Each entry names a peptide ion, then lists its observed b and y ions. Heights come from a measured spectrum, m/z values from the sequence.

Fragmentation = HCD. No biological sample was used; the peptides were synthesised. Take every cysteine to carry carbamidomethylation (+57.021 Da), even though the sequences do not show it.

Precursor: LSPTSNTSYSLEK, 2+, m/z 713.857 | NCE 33
147.113, 57 <y1>
201.123, 8 <b2>
276.155, 63 <y2>
298.176, 91 <b3>
389.239, 37 <y3>
399.224, 22 <b4>
471.232, 100 <y8(2+)>
476.271, 33 <y4>
486.256, 11 <b5>
600.299, 71 <b6>

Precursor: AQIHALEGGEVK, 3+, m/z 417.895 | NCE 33
147.113, 82 <y1>
200.103, 40 <b2>
216.626, 2 <y4(2+)>
225.627, 5 <b4(2+)>
245.137, 2 <y5(2+)>
246.181, 95 <y2>
261.145, 3 <b5(2+)>
313.187, 4 <b3>
382.208, 1 <b7(2+)>
432.245, 21 <y4>
450.246, 30 <b4>
470.248, 68 <y9(2+)>
489.267, 90 <y5>
521.283, 33 <b5>
526.790, 5 <y10(2+)>
618.309, 65 <y6>
634.367, 11 <b6>
731.393, 57 <y7>
763.410, 2 <b7>
802.430, 100 <y8>
877.453, 2 <b9>
939.489, 20 <y9>
1006.495, 2 <b10>

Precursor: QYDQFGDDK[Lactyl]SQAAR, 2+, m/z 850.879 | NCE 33
175.119, 49 <y1>
292.129, 14 <b2>
317.193, 12 <y3>
407.156, 26 <b3>
532.284, 24 <y5>
732.400, 34 <y6>
847.427, 32 <y7>
962.454, 19 <y8>
1019.475, 100 <y9>
1166.544, 60 <y10>
1294.602, 21 <y11>
1409.629, 37 <y12>